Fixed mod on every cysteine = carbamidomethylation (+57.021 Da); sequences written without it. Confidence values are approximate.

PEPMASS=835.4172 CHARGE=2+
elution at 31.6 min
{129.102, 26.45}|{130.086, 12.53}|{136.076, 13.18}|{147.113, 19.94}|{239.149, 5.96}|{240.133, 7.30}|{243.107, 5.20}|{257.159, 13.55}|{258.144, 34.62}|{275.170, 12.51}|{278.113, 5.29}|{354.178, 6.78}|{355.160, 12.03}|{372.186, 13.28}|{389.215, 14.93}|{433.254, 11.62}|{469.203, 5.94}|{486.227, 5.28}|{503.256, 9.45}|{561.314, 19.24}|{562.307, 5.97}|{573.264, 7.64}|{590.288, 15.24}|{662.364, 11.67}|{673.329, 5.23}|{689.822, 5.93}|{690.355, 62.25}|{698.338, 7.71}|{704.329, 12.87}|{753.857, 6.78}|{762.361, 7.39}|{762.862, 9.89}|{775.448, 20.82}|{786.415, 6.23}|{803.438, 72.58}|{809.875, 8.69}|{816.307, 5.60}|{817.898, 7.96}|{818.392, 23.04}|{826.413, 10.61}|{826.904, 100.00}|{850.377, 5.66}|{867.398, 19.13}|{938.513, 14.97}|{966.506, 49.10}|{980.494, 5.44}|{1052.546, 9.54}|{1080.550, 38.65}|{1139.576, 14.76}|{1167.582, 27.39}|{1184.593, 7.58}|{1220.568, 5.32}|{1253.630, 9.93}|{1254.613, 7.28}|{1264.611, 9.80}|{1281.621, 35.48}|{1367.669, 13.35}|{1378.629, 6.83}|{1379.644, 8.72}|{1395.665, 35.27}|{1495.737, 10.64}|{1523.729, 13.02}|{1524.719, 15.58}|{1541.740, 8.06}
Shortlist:
  RYLQEIYNSNNQK (confidence 99%)
Elemental formula: C72H112N22O24 | Theoretical neutral mass: 1668.8220 Da | Error: -1.3 ppm | Intensity explained: 88% | Source protein: Fibrinogen gamma chain (FGG, P02679) | Location: 134-146 | Observed mass: 1668.820 Da | Specificity: one end was not made by the enzyme
Ions assigned: [(129.102, "y1-H2O"), (130.086, "y1-NH3"), (136.076, "imm. Y"), (147.113, "y1"), (243.107, "internal-NQ"), (257.159, "y2-H2O"), (258.144, "y2-NH3"), (275.170, "y2"), (278.113, "internal-YN"), (372.186, "y3-NH3"), (389.215, "y3"), (433.254, "b3"), (486.227, "y4-NH3"), (503.256, "y4"), (561.314, "b4"), (573.264, "y5-NH3"), (590.288, "y5"), (662.364, "a5"), (673.329, "b5-NH3"), (689.822, "b11-NH3 2+"), (690.355, "b5"), (698.338, "b11 2+"), (704.329, "y6"), (753.857, "b12-NH3 2+"), (762.361, "b12 2+"), (762.862, "b12 2+ iso1"), (775.448, "a6"), (786.415, "b6-NH3"), (803.438, "b6"), (826.413, "parent-H2O 2+"), (826.904, "parent-NH3 2+"), (850.377, "y7-NH3"), (867.398, "y7"), (938.513, "a7"), (966.506, "b7"), (980.494, "y8"), (1052.546, "a8"), (1080.550, "b8"), (1139.576, "a9"), (1167.582, "b9"), (1220.568, "y10-NH3"), (1253.630, "a10"), (1264.611, "b10-NH3"), (1281.621, "b10"), (1367.669, "a11"), (1378.629, "b11-NH3"), (1379.644, "b11-NH3 iso1"), (1395.665, "b11"), (1495.737, "y12-H2O"), (1523.729, "b12")]

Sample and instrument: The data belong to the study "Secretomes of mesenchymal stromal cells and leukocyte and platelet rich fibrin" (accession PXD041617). organism=Homo sapiens. Recorded for this sample: material: L-PRF conditioned medium; extract: conditioned medium, 3 kDa ultrafiltration. The peptides come from proteins digested with trypsin. For these measurements the instrument was LTQ Orbitrap Elite and fragmentation was done by HCD.